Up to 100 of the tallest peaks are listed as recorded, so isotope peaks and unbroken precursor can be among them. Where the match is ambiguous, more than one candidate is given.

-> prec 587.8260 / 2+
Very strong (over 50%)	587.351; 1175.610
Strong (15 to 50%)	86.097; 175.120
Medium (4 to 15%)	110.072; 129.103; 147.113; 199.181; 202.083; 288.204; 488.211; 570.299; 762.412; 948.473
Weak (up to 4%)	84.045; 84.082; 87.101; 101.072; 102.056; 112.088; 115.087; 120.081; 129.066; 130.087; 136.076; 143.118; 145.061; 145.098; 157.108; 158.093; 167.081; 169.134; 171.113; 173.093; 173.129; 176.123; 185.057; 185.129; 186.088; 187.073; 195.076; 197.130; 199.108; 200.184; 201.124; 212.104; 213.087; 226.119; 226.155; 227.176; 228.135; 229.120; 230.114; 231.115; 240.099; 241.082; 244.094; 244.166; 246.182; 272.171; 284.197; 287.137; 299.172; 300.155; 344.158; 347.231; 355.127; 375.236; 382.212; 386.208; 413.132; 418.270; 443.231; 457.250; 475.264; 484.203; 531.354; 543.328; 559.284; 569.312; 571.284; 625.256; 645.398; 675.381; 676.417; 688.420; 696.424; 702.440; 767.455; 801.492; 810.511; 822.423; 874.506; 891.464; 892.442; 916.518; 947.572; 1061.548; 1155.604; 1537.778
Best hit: LLGESSIGSGVR (99%)
PTMs: none | Molecular formula: C49H87N15O18 | Calculated mass: 1173.6354 Da | Precursor mass error: +1.8 ppm | Intensity explained: 22% | Backbone bonds with an ion: 6 of 11 | Source protein: Alanine--tRNA ligase (alaS2, A0ABY3ZA84) | Taxon: Streptomyces rimosus | Measured neutral mass: 1173.637 Da | Order taken from the database: S6-I7, G8-V11
Assignments:
84.05  immonium E-18
86.10  immonium L/I
87.10  immonium L/I 13C
102.06  immonium E
112.09  immonium R-17
157.11  y1-18
158.09  y1-17
175.12  y1
176.12  y1 13C
199.18  a2
200.18  a2 13C
202.08  internal GSG
227.18  b2
284.20  b3
300.16  internal LGE
457.25  y5-18
475.26  y5
675.38  y7
762.41  y8
891.46  y9
948.47  y10

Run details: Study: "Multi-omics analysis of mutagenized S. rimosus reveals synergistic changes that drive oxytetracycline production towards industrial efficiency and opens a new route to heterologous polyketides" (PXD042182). Species of origin: Streptomyces rimosus subsp. rimosus. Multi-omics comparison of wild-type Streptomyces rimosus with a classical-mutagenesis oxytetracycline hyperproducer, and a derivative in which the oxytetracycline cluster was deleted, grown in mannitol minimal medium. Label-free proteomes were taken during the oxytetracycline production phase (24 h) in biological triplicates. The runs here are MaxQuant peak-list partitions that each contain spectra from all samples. Sample conditions: material: cells. Proteolysis was carried out with trypsin. Acquired on Q Exactive HF. Processing: isotope clusters collapsed and converted to charge 1; other peaks left as measured.